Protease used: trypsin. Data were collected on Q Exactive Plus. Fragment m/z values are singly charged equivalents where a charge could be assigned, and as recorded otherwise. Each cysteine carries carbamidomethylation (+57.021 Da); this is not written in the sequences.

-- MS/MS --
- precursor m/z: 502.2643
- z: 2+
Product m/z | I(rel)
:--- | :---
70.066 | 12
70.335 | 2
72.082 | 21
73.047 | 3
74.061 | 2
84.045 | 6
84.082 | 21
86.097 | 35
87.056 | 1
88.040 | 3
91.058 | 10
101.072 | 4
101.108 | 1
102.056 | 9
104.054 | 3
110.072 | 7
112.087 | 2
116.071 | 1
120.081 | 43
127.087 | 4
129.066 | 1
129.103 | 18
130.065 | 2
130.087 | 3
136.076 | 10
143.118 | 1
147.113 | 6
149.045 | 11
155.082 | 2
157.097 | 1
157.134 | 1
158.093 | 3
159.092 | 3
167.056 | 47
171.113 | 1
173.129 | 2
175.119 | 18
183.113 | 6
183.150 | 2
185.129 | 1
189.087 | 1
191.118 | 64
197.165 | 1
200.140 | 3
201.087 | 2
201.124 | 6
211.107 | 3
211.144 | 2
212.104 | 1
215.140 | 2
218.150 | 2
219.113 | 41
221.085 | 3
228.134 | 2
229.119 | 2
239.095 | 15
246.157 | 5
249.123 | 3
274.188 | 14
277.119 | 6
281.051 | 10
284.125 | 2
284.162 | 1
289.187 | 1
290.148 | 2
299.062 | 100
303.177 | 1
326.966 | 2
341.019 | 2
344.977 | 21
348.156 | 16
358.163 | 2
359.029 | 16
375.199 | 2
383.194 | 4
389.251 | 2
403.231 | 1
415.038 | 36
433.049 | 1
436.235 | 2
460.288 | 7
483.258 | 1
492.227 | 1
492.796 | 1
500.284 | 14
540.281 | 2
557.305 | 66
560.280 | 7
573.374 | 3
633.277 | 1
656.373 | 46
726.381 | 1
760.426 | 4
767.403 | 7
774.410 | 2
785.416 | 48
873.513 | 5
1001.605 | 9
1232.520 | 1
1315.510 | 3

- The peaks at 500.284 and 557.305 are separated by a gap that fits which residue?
  The spacing of 57.021 matches glycine (G), whose residue mass is 57.021.

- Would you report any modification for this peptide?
  No, there is none to report.

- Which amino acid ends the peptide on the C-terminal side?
  R = arginine.

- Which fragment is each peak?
  * 70.066 = imm(P)
* 72.082 = imm(V)
* 84.045 = imm(E-18)
* 102.056 = imm(E)
* 112.087 = imm(R-17)
* 120.081 = imm(F)
* 127.087 = internal GP-28
* 129.103 = internal VG-28
* 155.082 = internal GP
* 157.097 = internal VG
* 158.093 = y(1)-17
* 175.119 = y(1)
* 191.118 = a(2)
* 201.124 = internal EV-28
* 211.107 = internal EV-18
* 219.113 = b(2)
* 229.119 = internal EV
* 249.123 = internal FE-28
* 274.188 = y(2)
* 277.119 = internal FE
* 284.125 = internal GPE
* 348.156 = b(3)
* 383.194 = internal EVGP
* 403.231 = y(3)
* 483.258 = y(4)-17
* 500.284 = y(4)
* 540.281 = y(5)-17
* 557.305 = y(5)
* 656.373 = y(6)
* 767.403 = y(7)-18
* 785.416 = y(7)

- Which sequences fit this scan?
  {"AFEVGPEVR": 0.99}

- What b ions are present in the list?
  b2 and b3.

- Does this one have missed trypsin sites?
  No missed cleavages.